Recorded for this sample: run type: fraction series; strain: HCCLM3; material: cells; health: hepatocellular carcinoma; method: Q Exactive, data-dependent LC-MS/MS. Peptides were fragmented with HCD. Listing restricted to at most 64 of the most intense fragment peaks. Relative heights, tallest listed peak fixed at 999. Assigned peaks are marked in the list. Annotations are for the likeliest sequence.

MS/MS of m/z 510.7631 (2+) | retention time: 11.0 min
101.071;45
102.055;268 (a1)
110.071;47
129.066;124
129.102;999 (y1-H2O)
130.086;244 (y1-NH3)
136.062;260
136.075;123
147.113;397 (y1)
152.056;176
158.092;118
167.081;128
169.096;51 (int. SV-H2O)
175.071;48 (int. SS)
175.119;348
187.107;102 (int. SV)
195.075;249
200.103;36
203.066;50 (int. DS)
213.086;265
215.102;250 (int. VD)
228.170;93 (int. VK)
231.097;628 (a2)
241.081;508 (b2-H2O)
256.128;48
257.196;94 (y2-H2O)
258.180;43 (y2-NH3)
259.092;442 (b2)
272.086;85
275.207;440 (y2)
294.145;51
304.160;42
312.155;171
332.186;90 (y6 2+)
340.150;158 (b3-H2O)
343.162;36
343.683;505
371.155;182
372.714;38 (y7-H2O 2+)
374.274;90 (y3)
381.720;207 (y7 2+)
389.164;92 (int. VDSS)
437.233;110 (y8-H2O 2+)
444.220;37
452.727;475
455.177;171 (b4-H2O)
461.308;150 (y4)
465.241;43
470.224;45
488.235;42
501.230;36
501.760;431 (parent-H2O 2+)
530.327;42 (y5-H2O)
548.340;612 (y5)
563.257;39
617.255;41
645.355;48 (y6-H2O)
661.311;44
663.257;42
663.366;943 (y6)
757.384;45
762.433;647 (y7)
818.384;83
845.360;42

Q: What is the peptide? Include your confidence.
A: EEVDSSVKK 99%

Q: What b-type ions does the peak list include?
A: b2.

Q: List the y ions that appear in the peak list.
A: y1, y2, y3, y4, y5, y6 and y7.